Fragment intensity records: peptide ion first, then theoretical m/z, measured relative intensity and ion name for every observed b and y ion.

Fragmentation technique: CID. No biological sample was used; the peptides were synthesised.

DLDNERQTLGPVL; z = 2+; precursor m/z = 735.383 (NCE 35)
328.22 10 y3
385.24 36 y4
498.33 11 y5
563.81 2 y10^2
571.78 1 b10^2
587.23 3 b5
599.38 6 y6
620.30 7 b11^2
621.33 5 y11^2
669.84 77 b12^2
677.87 12 y12^2
727.43 3 y7
743.33 2 b6
871.39 7 b7
883.54 5 y8
972.44 17 b8
1012.58 1 y9
1085.52 100 b9
1126.62 2 y10
1142.54 30 b10

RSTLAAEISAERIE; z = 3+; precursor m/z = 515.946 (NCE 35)
148.06 2 y1
173.10 2 b3^2
261.14 6 y2
300.68 1 b6^2
309.17 1 y5^2
352.68 8 y6^2
365.20 7 b7^2
409.22 9 y7^2
417.25 8 y3
421.74 23 b8^2
458.27 5 b4
465.26 31 b9^2
473.75 2 y8^2
500.77 14 b10^2
509.26 1 y9^2
529.31 2 b5
546.29 24 y4
565.30 9 b11^2
600.35 4 b6
601.32 2 y11^2
617.33 20 y5
643.35 24 b12^2
651.85 2 y12^2
695.36 1 y13^2
699.89 100 b13^2
704.36 25 y6
729.39 20 b7
817.44 3 y7
842.47 12 b8

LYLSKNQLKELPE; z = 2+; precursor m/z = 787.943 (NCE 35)
245.11 18 y2
277.15 5 b2
358.20 5 y3
390.24 2 b3
477.27 3 b4
487.24 2 y4
544.83 2 b9^2
549.81 2 y9^2
593.33 6 y10^2
605.37 3 b5
609.35 6 b10^2
615.33 6 y5
649.87 9 y11^2
665.89 38 b11^2
714.42 100 b12^2
719.41 2 b6
728.42 5 y6
731.40 5 y12^2
847.47 4 b7
856.48 3 y7
960.55 9 b8
970.52 6 y8
1088.65 7 b9
1098.62 2 y9
1185.65 4 y10
1217.69 5 b10
1298.73 3 y11
1330.77 62 b11

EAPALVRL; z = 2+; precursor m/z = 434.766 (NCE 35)
201.09 4 b2
288.20 37 y2
334.73 100 y6^2
369.18 6 b4
387.27 36 y3
482.26 2 b5
500.36 7 y4
571.39 2 y5
668.45 10 y6
737.43 2 b7

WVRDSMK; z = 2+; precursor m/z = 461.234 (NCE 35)
147.11 17 y1
278.15 5 y2
286.15 3 b2
365.19 74 y3
368.19 2 y6^2
388.18 2 b6^2
442.26 6 b3
480.21 4 y4
557.28 100 b4
636.31 21 y5
644.32 11 b5
735.38 9 y6
775.36 85 b6